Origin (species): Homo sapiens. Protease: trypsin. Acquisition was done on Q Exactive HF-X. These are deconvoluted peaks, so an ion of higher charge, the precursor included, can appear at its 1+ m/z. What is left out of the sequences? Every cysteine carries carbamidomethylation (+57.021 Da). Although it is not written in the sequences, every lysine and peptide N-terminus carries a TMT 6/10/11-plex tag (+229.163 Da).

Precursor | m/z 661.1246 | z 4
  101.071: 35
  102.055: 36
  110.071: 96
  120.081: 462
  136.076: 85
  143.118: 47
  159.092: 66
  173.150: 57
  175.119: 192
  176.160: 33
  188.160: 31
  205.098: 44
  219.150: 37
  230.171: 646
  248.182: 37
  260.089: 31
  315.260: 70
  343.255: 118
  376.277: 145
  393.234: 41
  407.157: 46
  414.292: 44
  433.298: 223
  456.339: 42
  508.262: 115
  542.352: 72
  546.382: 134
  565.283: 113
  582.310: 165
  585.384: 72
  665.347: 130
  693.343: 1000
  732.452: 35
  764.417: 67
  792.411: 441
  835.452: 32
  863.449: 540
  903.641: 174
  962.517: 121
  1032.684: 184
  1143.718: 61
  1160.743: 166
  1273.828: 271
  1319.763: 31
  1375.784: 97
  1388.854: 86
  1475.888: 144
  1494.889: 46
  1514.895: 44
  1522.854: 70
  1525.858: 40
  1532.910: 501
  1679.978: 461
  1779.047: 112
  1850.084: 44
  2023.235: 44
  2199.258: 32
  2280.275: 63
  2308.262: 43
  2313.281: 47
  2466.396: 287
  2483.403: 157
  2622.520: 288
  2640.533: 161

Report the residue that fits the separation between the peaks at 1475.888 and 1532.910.
The gap comes to 57.022. The residue that fits is glycine (G), residue mass 57.021.

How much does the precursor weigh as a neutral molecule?
2640.469 Da, where the mass equals 4 times (m/z − 1.00728).

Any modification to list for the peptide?
The answer is no.

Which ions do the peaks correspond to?
mz,ion
376.28,y1+
433.30,y2+
546.38,y3+
903.64,y4+
1032.68,y5+
1160.74,y6+
1273.83,y7+
1388.85,y8+
1475.89,y9+
1532.91,y10+
1679.98,y11+
1779.05,y12+
1850.08,y13+
393.23,b1+
508.26,b2+
565.28,b3+
693.34,b4+
792.41,b5+
863.45,b6+
962.52,b7+
1143.72,y6-NH3+
1514.90,y10-H2O+
665.35,a4+
764.42,a5+
835.45,a6+
205.10,int(FG)
260.09,int(GSD)
407.16,int(FGSD)
101.07,imm Q
102.06,imm E
120.08,imm F
136.08,imm Y
230.17,cleaved tag

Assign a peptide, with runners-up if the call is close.
#1 YDGQVAVFGSDLQEKLGK (confidence 0.99)

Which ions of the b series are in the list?
b1, b2, b3, b4, b5, b6 and b7.

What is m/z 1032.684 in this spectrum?
m/z 1032.684 is assigned as y5+, that is, the last 5 residues (EKLGK), charge 1+.